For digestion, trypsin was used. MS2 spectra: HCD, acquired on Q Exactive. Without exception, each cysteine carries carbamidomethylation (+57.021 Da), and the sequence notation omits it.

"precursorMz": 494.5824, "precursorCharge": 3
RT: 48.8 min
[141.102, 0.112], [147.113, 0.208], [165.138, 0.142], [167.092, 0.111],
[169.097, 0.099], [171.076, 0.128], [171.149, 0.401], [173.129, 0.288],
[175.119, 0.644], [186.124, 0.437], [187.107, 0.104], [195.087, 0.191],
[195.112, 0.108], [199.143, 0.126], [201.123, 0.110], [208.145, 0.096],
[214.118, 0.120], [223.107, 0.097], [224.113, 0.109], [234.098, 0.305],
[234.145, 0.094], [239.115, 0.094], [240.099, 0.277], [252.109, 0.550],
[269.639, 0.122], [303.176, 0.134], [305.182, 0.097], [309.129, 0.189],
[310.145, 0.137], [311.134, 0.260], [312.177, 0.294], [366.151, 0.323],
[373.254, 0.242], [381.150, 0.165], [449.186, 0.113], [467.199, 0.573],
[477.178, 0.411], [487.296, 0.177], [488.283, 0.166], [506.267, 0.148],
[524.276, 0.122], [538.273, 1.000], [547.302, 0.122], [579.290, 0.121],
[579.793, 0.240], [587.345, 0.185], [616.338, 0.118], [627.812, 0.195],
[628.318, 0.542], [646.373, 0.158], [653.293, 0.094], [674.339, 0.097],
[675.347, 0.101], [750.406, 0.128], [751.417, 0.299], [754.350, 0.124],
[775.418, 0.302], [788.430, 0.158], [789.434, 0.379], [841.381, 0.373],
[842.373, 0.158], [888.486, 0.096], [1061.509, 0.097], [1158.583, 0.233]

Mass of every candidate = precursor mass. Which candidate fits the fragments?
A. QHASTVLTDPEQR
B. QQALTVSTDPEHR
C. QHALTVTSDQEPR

B - QQALTVSTDPEHR.

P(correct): 0.99
Peak labels: 175.119 is y1, 239.115 is b2-H2O, 240.099 is b2-NH3, 269.639 is y4^2+, 311.134 is b3-NH3, 312.177 is y2, 524.276 is b5-H2O, 538.273 is y4, 653.293 is y5, 754.350 is y6, 841.381 is y7